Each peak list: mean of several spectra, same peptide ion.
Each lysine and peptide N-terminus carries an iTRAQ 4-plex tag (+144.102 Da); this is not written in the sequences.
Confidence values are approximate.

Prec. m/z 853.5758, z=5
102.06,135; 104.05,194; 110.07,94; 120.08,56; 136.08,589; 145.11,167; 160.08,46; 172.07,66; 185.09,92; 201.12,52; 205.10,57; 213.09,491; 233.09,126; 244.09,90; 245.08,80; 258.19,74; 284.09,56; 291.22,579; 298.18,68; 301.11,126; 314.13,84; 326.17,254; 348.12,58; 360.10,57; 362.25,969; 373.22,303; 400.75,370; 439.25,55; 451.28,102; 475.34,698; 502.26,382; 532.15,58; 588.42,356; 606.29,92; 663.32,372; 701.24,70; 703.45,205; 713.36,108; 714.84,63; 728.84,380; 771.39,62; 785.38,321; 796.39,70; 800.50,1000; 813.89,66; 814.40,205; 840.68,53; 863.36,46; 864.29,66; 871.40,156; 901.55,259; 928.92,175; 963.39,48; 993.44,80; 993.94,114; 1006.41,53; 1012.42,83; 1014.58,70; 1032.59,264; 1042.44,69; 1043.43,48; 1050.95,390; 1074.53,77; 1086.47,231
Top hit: IDEPNTPYHNMIGDDEDAYSDS[+79.9663]EGNEVMTPDILAK
Match probability: 0.40
Other candidates: IDEPNTPYHNMIGDDEDAYS[+79.9663]DSEGNEVMTPDILAK (0.30); IDEPNTPYHNMIGDDEDAY[+79.9663]SDSEGNEVMTPDILAK (0.25)
The peaks do not settle the modification site.
Organism: Mus musculus
Interpreted peaks, taking the likeliest candidate: 102.06 immonium E, 104.05 immonium M, 110.07 immonium H, 136.08 immonium Y, 145.11 tag ion, 172.07 int. GN, 185.09 int. PD-CO, 205.10 int. MT-CO, 213.09 int. PD, 233.09 int. MT, 244.09 int. NE, 245.08 int. DE, 258.19 b1, 291.22 y1, 301.11 int. EGN, 314.13 int. TPD, 326.17 int. PDI, 360.10 int. DDE, 362.25 y2, 373.22 b2, 400.75 y6 2+, 439.25 int. PDIL, 451.28 y7 2+, 475.34 y3, 502.26 b3, 588.42 y4, 606.29 b9 2+, 663.32 b10 2+, 703.45 y5, 713.36 b5, 728.84 b11 2+, 785.38 b12 2+, 796.39 b6-H2O, 800.50 y6, 813.89 b13 2+, 814.40 b6, 871.40 b14 2+, 901.55 y7, 928.92 b15 2+, 993.44 b16 2+, 993.94 b16 2+ isotope, 1014.58 y8-H2O, 1032.59 y8, 1042.44 b17-NH3 2+, 1050.95 b17 2+, 1074.53 b8, 1086.47 b18 2+

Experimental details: The sample was prepared from Mus musculus. Frag. method: HCD.